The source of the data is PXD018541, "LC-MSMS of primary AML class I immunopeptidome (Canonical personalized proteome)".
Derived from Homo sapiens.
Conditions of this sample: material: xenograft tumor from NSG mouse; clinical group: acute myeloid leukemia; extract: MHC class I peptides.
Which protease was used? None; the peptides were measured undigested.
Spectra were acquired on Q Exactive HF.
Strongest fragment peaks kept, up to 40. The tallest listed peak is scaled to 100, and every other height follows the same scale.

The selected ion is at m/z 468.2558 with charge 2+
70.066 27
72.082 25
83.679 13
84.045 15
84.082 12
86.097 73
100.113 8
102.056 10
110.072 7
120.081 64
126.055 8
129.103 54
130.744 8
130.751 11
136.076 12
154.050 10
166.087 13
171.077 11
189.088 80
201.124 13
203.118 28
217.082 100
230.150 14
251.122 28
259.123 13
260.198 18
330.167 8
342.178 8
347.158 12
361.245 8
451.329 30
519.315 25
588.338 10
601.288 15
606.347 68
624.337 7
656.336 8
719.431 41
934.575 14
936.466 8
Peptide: SEISSATKL
P(correct): 99%
Mods: none | Precursor error: -0.1 ppm | Intensity explained: 54% | Bonds covered: 5 of 8 | From protein: Transcriptional regulator ATRX (ATRX, P46100) | Organism: Homo sapiens | Stretches of unproven order: S1-E2, S5-A6, K8-L9
Marked peaks: 84.045 imm(E-H2O); 84.082 imm(K-NH3); 86.097 imm(L/I); 102.056 imm(E); 189.088 a2; 201.124 internal IS; 217.082 b2; 230.150 internal TK; 260.198 y2; 330.167 b3; 347.158 internal SSAT; 361.245 y3; 519.315 y5; 588.338 y6-H2O; 606.347 y6; 719.431 y7